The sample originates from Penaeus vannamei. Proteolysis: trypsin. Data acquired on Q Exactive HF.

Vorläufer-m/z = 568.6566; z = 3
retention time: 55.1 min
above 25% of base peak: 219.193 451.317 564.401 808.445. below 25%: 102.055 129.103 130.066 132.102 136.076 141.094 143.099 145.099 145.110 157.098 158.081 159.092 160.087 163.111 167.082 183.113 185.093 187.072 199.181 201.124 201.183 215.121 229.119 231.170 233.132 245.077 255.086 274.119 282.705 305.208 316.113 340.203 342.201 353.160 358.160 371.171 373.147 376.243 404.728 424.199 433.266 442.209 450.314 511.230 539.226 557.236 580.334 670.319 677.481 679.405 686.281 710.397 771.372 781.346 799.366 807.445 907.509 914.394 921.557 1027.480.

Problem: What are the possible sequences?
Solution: LDLPSWADELIK(+304.21), confident, 99%

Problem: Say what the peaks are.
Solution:
ion	m/z
y(1)	451.317
y(2)	564.401
b(2)	229.119
imm W	159.092
imm E	102.055
int. PSWAD	557.236
a(2)	201.124
int. PSWADE	686.281
y(3)	677.481
int. PSW-H2O	353.160
y(2)++	282.705
int. PSW	371.171
b(9)	1027.480
int. PSWA	442.209
b(3)	342.201
int. ADE	316.113
int. DEL	358.160
y(5)	921.557

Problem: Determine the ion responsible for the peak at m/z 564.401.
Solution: At m/z 564.401 the ion is y(2), which denotes the last 2 residues (IK), charge 1+.